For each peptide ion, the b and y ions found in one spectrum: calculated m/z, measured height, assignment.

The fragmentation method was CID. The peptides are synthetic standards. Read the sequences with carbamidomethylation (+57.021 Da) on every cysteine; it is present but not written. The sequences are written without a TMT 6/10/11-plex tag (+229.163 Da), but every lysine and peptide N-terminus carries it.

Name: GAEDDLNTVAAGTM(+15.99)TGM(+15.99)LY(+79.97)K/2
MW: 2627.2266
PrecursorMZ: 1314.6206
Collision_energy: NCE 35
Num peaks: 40
376.2757 5 y1
487.2714 10 b3
602.2983 53 b4
619.3054 11 y2
707.3215 2 y10^2
717.3253 72 b5
732.3895 12 y3
742.8400 3 y11^2
792.3742 2 y12^2
830.4093 25 b6
842.8981 2 y13^2
879.4249 5 y4
899.9196 4 y14^2
936.4464 19 y5
944.4523 26 b7
956.4615 8 y15^2
1013.9750 3 y16^2
1037.4940 15 y6
1045.4999 28 b8
1071.4885 5 y17^2
1136.0098 8 y18^2
1144.5684 70 b9
1171.5283 12 y19^2
1184.5294 18 y7
1215.6055 100 b10
1285.5770 26 y8
1286.6426 96 b11
1342.5985 32 y9
1343.6641 25 b12
1413.6356 29 y10
1444.7117 16 b13
1484.6727 40 y11
1583.7412 14 y12
1591.7471 9 b14
1684.7888 9 y13
1692.7948 10 b15
1749.8163 5 b16
1798.8318 4 y14
1896.8517 6 b17
1911.9159 17 y15

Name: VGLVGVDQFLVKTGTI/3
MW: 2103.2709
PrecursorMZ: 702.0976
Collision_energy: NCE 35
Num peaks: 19
233.1496 1 y2
391.2187 4 y4
499.3441 3 b3
554.3524 2 y8^2
598.4125 2 b4
655.4340 3 b5
675.8951 4 y10^2
748.4766 7 y5
754.5024 5 b6
847.5450 4 y6
857.5370 100 b12^2
860.0164 2 y14^2
869.5294 2 b7
908.0609 28 b13^2
936.5716 13 b14^2
960.6291 2 y7
997.5880 5 b8
1144.6564 4 b9
1257.7405 2 b10

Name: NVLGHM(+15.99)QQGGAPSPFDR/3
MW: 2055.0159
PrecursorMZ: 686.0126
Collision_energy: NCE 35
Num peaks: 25
375.7266 36 b5^2
443.2816 9 b2
449.2443 27 b6^2
513.2736 23 b7^2
534.2671 18 y4
556.3656 14 b3
577.3029 41 b8^2
605.8137 18 b9^2
613.3871 32 b4
621.2991 5 y5
634.3244 41 b10^2
653.7959 27 y12^2
669.8430 100 b11^2
718.3519 91 y6
722.3253 14 y13^2
750.4460 45 b5
761.8853 9 b13^2
789.3890 9 y7
807.3781 5 y15^2
846.4105 23 y8
897.4814 9 b6
903.4319 68 y9
941.4594 36 b16^2
1031.4905 23 y10
1159.5491 14 y11

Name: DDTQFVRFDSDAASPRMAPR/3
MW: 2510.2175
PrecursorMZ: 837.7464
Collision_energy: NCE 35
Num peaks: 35
272.1717 6 y2
343.2088 4 y3
345.1971 9 b1
364.2052 4 y6^2
443.2398 2 y8^2
460.2241 32 b2
474.2493 6 y4
478.7584 100 y9^2
536.2719 2 y10^2
546.2878 8 b7^2
561.2718 4 b3
579.7878 45 y11^2
619.8220 8 b8^2
677.3354 70 b9^2
689.3303 8 b4
710.8355 9 y13^2
720.8515 4 b10^2
727.4032 6 y6
778.3649 85 b11^2
814.4352 11 y7
885.4724 2 y8
911.9545 4 y16^2
935.4672 8 b6
956.5095 38 y9
1019.4950 6 b16^2
1026.5076 17 y18^2
1084.0211 13 y19^2
1085.0153 6 b17^2
1091.5682 4 b7
1120.5338 9 b18^2
1158.5684 15 y11
1169.0602 23 b19^2
1238.6367 2 b8
1353.6637 19 b9
1555.7227 15 b11

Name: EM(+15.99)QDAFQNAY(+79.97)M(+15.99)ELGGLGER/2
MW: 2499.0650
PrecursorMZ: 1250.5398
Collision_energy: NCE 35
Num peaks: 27
359.2128 2 b1
361.1830 2 y3
474.2671 2 y4
506.2482 2 b2
531.2885 4 y5
588.3100 11 y6
634.3068 2 b3
701.3940 10 y7
749.3337 31 b4
820.3708 6 b5
830.4366 5 y8
967.4393 10 b6
977.4720 4 y9
1095.4978 10 b7
1209.5408 100 b8
1220.5017 17 y10
1280.5779 5 b9
1291.5388 6 y11
1405.5818 8 y12
1523.6075 5 b10
1670.6429 3 b11
1680.7087 7 y14
1751.7458 26 y15
1799.6855 3 b12
1866.7728 2 y16
1912.7695 4 b13
1969.7910 2 b14

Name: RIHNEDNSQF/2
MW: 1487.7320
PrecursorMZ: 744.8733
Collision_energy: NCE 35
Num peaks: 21
294.1448 3 y2
381.1768 1 y3
386.2713 9 b1
440.2535 8 b5^2
495.2198 6 y4
497.7670 100 b6^2
499.3554 9 b2
552.2413 6 y9^2
554.7885 28 b7^2
598.3045 20 b8^2
610.2467 4 y5
636.4143 20 b3
662.3338 95 b9^2
750.4572 2 b4
853.3323 2 y7
879.4998 6 b5
990.3912 5 y8
994.5267 31 b6
1103.4752 3 y9
1108.5697 6 b7
1195.6017 2 b8

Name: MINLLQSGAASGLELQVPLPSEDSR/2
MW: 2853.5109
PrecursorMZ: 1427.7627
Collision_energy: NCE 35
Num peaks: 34
474.2948 4 b2
506.2205 1 y4
588.3377 16 b3
690.3053 28 y6
701.4218 21 b4
770.4043 1 y14^2
803.3893 3 y7
814.5058 26 b5
884.9574 2 y17^2
900.4421 100 y8
942.5644 26 b6
999.5106 28 y9
1029.5964 14 b7
1086.6179 8 b8
1127.5691 8 y10
1134.0975 1 y22^2
1157.6550 24 b9
1228.6921 25 b10
1240.6532 24 y11
1315.7241 11 b11
1369.6958 15 y12
1372.7456 6 b12
1482.7799 4 y13
1485.8297 9 b13
1539.8013 11 y14
1614.8723 19 b14
1626.8334 13 y15
1697.8705 10 y16
1727.9563 10 b15
1768.9076 5 y17
1825.9291 12 y18
1856.0149 21 b16
1912.9611 15 y19
1955.0834 36 b17

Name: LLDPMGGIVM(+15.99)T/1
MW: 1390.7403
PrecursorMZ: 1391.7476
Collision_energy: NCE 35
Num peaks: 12
456.3383 8 b2
571.3653 100 b3
668.4180 2 b4
799.4586 15 b5
821.3896 33 y8
856.4800 10 b6
913.5015 19 b7
936.4165 6 y9
1026.5856 50 b8
1049.5006 5 y10
1125.6539 68 b9
1272.6893 49 b10